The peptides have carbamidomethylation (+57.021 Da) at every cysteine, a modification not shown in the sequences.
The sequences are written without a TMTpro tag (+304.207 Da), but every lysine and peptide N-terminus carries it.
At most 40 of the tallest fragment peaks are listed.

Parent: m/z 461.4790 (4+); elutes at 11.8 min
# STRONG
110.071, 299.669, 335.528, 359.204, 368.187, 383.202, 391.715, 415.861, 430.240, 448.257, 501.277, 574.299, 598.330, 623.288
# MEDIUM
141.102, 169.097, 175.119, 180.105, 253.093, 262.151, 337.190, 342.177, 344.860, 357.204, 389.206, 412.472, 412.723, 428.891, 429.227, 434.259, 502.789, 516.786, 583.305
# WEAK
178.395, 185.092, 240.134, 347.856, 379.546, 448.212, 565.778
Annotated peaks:
| m/z | ion |
|---|---|
| 175.119 | y1 |
| 262.151 | y2 |
| 359.204 | y3 |
| 180.105 | y3++ |
| 430.240 | y4 |
| 501.277 | y5 |
| 598.330 | y6 |
| 299.669 | y6++ |
| 357.204 | b3++ |
| 565.778 | b6++ |
| 623.288 | b7++ |
| 415.861 | b7+++ |
| 448.212 | b8+++ |
| 342.177 | y3-NH3 |
| 391.715 | b4-H3PO4++ |
| 448.257 | b5-H3PO4++ |
| 516.786 | b6-H3PO4++ |
| 574.299 | b7-H3PO4++ |
| 141.102 | int PA-CO |
| 169.097 | int PA |
| 185.092 | int PS |
| 240.134 | int PAA |
| 253.093 | int HD |
| 110.071 | imm(H) |
ID: RHDS(+79.97)LHDPAAPSR
How sure: very strong
Chemical formula: C68[13C]7H121N24[15N]2O26P | Calculated monoisotopic mass: 1841.8858 Da | Mass error: +0.6 ppm | Intensity explained: 71% | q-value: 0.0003 | Protein: Ankyrin repeat and SAM domain-containing protein 1A (ANKS1A, Q92625) | Taxon: Homo sapiens | Precursor neutral mass: 1841.887 Da | Order not fixed by the main ion series: R1-D3, S4-H6

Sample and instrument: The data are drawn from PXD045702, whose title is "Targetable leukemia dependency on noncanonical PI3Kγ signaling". Derived from Homo sapiens. The sample: extract: phosphopeptide enrichment (Fe-NTA). The proteins had been digested by trypsin. Peptides were fragmented with HCD and the spectra were recorded on Orbitrap Fusion Lumos.